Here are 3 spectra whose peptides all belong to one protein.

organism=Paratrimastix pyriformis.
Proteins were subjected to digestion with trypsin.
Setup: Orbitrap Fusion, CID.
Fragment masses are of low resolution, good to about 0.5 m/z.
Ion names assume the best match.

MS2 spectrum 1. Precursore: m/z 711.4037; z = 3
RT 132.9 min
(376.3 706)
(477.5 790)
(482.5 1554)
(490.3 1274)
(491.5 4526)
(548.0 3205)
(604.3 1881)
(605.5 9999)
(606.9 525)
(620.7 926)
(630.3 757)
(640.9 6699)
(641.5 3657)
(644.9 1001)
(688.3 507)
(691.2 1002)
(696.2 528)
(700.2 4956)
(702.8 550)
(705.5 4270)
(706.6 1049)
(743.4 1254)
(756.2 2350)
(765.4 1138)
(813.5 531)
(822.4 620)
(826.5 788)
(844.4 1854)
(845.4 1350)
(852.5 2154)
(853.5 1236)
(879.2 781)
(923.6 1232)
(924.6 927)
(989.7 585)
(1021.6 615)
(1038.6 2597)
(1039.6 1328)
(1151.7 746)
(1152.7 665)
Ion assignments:
y1 +K[+229.1629]	376.3
y2 +N	490.3
y3 +N	604.3
y5 +FT	852.5
y6 +A	923.6
y7 +D	1038.6
y8 +L	1151.7
y9++ +H	644.9
b4	630.3
b5 +L	743.4
b6 +T	844.4
b7++ +H	491.5
b8++ +L	548.0
b9++ +D	605.5
b10++ +A	640.9
b12++ +FT	765.4
b13++ +N	822.4
b14++ +N	879.2
y4-NH3	688.3
y7-NH3	1021.6
b6-H2O	826.5
b7-H2O++	482.5
y5 isotope	853.5
y6 isotope	924.6
y7 isotope	1039.6
y8 isotope	1152.7
Rank 1: [+229.1629]-IMGVLTHLDAFTNNK[+229.1629] - 99%

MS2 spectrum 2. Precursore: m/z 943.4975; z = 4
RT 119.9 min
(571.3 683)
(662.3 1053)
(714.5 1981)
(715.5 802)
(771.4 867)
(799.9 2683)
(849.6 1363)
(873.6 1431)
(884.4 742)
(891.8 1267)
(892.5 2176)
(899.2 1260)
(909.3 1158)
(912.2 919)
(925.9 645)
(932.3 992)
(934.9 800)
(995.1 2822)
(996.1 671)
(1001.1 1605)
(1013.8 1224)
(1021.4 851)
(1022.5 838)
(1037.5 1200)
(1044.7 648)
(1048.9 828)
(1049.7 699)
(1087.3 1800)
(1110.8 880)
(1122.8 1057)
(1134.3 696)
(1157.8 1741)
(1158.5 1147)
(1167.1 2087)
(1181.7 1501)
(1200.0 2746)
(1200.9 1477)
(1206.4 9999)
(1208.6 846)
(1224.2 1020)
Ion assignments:
y6	662.3
y19++	1013.8
y20++ +F	1087.3
y22++ +NE	1208.6
y25+++ +LNK[+229.1629]	1001.1
y29+++	1134.3
b4	571.3
b6 +AE	771.4
b7 +L	884.4
b11++	799.9
b12++ +F	873.6
b13++ +A	909.3
b15++ +GD	995.1
b16++ +V	1044.7
b19++ +SSA	1167.1
b20++ +L	1224.2
y9-NH3	1021.4
Rank 1: [+229.1629]-AAAQAELNK[+229.1629]NEFAGDVSSALWTGYRPGAYVR - 99%

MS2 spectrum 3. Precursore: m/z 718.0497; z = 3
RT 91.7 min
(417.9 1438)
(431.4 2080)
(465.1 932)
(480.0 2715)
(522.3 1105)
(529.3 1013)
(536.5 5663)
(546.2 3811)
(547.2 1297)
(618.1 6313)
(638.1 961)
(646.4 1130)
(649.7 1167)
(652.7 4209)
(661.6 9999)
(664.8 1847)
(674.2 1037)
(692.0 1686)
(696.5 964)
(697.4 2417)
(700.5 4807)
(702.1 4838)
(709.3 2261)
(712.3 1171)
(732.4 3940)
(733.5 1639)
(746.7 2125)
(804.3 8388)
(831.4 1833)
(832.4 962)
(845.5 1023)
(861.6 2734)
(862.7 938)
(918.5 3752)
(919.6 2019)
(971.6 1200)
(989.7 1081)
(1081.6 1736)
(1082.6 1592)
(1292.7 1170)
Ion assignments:
y4	546.2
y6 +AD	732.4
y7 +V	831.4
y8 +S	918.5
y9 +Y	1081.6
y11++ +PL	646.4
b5	861.6
b5++	431.4
b6++ +P	480.0
b7++ +L	536.5
b8++ +Y	618.1
b9++ +S	661.6
b12++ +VAD	804.3
b15++ +QNE	989.7
y4-NH3	529.3
b9-H2O++	652.7
b10-H2O++	702.1
b11++ or y13++	746.7
prec-H2O+++	712.3
y4 isotope	547.2
y6 isotope	733.5
y7 isotope	832.4
b5 isotope	862.7
y8 isotope	919.6
Rank 1: [+229.1629]-RFQSLPLYSVADQNER - 99%

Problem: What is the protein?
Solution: Ribosome biogenesis protein BMS1 (PAPYR_7840, A0ABQ8UEF3).